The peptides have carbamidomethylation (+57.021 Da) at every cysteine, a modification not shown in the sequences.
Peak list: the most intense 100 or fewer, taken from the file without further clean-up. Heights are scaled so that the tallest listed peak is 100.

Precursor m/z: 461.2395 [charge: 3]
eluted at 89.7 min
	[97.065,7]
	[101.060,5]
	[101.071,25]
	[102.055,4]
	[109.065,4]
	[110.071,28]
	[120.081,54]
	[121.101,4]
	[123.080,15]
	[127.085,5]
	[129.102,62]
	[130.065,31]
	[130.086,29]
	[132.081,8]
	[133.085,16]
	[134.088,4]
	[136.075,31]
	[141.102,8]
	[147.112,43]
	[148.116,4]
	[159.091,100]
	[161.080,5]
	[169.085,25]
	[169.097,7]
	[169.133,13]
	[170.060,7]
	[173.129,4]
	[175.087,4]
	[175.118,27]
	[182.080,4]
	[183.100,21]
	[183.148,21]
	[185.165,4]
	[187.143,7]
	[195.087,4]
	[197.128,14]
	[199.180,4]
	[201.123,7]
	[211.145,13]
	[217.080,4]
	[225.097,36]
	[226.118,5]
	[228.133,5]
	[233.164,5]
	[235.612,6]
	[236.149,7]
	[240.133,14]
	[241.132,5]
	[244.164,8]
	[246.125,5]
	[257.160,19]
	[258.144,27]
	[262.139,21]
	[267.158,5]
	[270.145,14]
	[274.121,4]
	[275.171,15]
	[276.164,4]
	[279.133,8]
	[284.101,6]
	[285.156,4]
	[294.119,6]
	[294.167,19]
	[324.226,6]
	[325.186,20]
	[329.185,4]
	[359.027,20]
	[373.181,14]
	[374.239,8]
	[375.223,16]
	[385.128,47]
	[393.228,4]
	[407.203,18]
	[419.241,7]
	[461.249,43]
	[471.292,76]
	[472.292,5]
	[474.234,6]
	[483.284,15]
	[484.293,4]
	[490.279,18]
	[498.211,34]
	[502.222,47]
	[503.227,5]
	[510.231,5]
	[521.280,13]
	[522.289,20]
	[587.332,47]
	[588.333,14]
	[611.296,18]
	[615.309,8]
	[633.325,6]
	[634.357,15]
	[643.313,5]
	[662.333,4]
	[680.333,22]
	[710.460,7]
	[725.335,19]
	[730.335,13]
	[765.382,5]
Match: SHCILNWPVQK
Confidence: firm, 99%
Next best: none found
Calculated mass: 1380.6972 Da
Mass error: -0.4 ppm
Share of listed intensity explained: 40%
Bonds covered: 9 of 10
Organism: Mus musculus
Neutral mass: 1380.697 Da
Residues whose order the peaks leave open: S1-H2
Identified fragments:
immonium Q: 101.071
immonium H: 110.071
y1-H2O: 129.102
y1-NH3: 130.086
y1: 147.112
y1 13C: 148.116
immonium W: 159.091
b2: 225.097
y4^2+: 236.149
y2-H2O: 257.160
y2-NH3: 258.144
y2: 275.171
int. PVQ: 325.186
y5^2+: 329.185
y3: 374.239
b3: 385.128
y4: 471.292
y4 13C: 472.292
b4: 498.211
b5: 611.296
b6: 725.335

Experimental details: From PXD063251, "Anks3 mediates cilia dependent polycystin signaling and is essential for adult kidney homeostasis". Organism(s): Mus musculus. Sample conditions: strain: Pkd1 flox/flox; Pax8rtTA; TetOCre; material: primary kidney cell culture; extract: anti-Anks3 immunoprecipitate, 75 kDa gel band. For digestion, trypsin was used. Acquisition was done on Q Exactive Plus.